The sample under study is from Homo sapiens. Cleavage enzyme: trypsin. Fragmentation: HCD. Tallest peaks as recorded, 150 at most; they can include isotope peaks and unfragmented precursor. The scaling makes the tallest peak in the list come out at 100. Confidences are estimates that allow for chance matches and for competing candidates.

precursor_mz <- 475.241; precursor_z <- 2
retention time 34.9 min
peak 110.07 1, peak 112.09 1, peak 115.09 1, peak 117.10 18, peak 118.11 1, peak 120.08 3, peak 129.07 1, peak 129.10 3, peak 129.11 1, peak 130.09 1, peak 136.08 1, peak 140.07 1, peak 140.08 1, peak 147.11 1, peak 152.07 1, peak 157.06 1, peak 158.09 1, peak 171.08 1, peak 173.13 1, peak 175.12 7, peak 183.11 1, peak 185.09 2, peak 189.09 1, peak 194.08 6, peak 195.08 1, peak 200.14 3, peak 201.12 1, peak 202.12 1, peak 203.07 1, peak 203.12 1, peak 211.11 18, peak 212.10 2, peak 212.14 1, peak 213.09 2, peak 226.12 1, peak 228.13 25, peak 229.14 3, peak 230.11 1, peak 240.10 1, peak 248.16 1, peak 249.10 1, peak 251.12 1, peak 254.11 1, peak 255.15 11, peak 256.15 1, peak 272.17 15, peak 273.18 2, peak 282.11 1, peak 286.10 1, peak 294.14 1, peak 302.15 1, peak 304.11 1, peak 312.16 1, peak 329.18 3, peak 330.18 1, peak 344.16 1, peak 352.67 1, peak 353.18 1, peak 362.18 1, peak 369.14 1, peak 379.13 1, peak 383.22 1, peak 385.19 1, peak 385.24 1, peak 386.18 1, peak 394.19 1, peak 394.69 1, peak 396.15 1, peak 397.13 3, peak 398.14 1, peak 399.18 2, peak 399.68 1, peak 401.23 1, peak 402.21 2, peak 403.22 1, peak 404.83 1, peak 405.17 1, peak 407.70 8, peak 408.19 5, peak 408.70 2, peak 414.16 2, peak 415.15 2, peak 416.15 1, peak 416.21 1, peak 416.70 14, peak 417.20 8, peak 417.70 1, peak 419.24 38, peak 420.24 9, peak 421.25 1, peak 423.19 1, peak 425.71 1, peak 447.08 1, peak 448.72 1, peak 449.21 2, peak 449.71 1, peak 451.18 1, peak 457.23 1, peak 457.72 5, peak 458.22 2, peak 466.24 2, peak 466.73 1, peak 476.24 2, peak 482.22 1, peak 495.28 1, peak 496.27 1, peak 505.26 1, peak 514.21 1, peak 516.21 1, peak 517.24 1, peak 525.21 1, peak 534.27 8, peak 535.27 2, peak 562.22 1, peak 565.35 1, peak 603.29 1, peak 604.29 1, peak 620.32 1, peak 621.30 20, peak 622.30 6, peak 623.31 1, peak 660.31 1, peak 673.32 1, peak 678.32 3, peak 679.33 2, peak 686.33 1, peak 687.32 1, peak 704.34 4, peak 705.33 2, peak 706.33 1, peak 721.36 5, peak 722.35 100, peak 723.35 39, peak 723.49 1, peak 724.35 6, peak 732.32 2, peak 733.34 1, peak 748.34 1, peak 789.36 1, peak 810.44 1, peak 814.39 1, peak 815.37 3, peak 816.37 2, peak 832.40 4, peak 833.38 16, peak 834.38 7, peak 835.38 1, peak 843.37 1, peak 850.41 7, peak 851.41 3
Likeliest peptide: VQTSN[Deamidated]FPR
Certainty: confident, 99%
Elemental formula: C41H64N12O14; Calculated mass: 948.4665 Da; Intensity explained: 76%; Taxon: Homo sapiens
Annotation: y1 (175.12); y2 (272.17); y3 (419.24); y4 (534.27); y5 (621.30); y6 (722.35); y7 (850.41); y7++ (425.71); b2 (228.13); b3 (329.18); y1-NH3 (158.09); y2-NH3 (255.15); y3-NH3 (402.21); y4-NH3 (517.24); y5-H2O (603.29); y5-H2O++ (302.15); y6-H2O (704.34); y6-H2O++ (352.67); y7-H2O (832.40); y7-NH3 (833.38); y7-H2O++ (416.70); b2-NH3 (211.11); b3-NH3 (312.16); b4-NH3 (399.18); b5-NH3 (514.21); a2 (200.14); parent-H2O++ (466.24); internal TS-H2O (171.08); internal TS (189.09); internal QT-CO (202.12); internal SN[Deamidated] (203.07); internal QT-H2O (212.10); internal QT (230.11); internal TSN[Deamidated]-H2O (286.10); internal TSN[Deamidated] (304.11); internal TSN[Deamidated]F (451.18); imm(R-NH3) (112.09); imm(F) (120.08); b2 isotope (229.14); y2-NH3 isotope (256.15); y2 isotope (273.18); b3 isotope (330.18); y3-NH3 isotope (403.22); y7-H2O++ isotope (417.20); y7-H2O++ 2nd isotope (417.70); y3 isotope (420.24); y3 2nd isotope (421.25); parent-H2O++ isotope (466.73); y4 isotope (535.27); y5-H2O isotope (604.29); y5 isotope (622.30); y5 2nd isotope (623.31); y6 isotope (723.35); y6 2nd isotope (724.35); y7-NH3 isotope (834.38); y7-NH3 2nd isotope (835.38); y7 isotope (851.41)